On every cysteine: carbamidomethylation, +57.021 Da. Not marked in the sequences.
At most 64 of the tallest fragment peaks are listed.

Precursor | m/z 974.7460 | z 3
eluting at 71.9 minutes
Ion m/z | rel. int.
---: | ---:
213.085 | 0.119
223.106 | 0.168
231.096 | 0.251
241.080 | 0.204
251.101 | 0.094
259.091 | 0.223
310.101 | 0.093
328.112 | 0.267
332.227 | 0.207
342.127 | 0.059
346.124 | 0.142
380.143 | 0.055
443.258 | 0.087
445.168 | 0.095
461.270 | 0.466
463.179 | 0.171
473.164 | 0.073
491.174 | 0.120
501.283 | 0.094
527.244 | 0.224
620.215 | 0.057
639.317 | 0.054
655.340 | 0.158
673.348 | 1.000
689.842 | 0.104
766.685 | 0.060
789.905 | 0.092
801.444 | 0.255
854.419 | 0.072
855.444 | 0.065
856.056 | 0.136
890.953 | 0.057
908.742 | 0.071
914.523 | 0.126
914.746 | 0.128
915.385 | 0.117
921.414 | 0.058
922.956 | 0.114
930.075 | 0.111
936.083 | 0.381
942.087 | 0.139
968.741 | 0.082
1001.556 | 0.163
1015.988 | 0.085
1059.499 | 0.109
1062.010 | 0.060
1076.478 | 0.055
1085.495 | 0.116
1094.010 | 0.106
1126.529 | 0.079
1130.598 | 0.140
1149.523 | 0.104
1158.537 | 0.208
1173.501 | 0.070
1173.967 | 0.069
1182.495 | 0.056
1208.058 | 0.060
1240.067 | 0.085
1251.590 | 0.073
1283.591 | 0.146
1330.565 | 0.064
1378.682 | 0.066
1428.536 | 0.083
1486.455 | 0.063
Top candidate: EESYES(ph)SGEHESLTM(ox)ESLKPDEGKK [fairly high]; alternatively EESYESS(ph)GEHESLTM(ox)ESLKPDEGKK [very low]
The doubt is over which residue is modified.
Elemental formula: C117H185N30O53PS | Calculated mass: 2921.2162 Da | Error: +0.0 ppm | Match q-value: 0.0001 | Protein: Microtubule-associated protein 2 (Map2, P15146) | Taxon: Rattus norvegicus | Order taken from the database: Y4-S6, G8-E9, S12-L13, G23-K25
Identified fragments for the first candidate:
mz,ion
332.227,y3+
461.270,y4+
673.348,y6+
801.444,y7+
914.523,y8+
1001.556,y9+
501.283,y9++
1130.598,y10+
639.317,y11++
1378.682,y12+
689.842,y12++
789.905,y14++
854.419,y15++
922.956,y16++
1015.988,y18++
1059.499,y19++
259.091,b2+
346.124,b3+
1173.967,b20++
443.258,y4-H2O+
655.340,y6-H2O+
890.953,y16-CH4SO++
1094.010,y20-H3PO4++
1158.537,y21-H3PO4++
1240.067,y22-H3PO4++
1283.591,y23-H3PO4++
241.080,b2-H2O+
328.112,b3-H2O+
491.174,b4-H2O+
620.215,b5-H2O+
1182.495,b21-H3PO4++
231.096,a2+
942.087,p-H3PO4+++
968.741,p-H2O+++
213.085,int(PD)
223.106,int(SY-CO)
251.101,int(SY)
342.127,int(PDE)
380.143,int(ESY)
527.244,int(PDEGK)

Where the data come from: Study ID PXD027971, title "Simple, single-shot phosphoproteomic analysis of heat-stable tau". Species in the dataset: Macaca mulatta and Rattus norvegicus. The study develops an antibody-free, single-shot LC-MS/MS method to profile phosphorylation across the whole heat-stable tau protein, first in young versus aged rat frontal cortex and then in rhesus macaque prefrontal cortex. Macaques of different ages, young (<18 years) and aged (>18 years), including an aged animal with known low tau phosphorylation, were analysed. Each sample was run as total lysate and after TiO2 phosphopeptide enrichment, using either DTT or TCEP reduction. The enzyme used for digestion was trypsin. Source instrument: Q Exactive.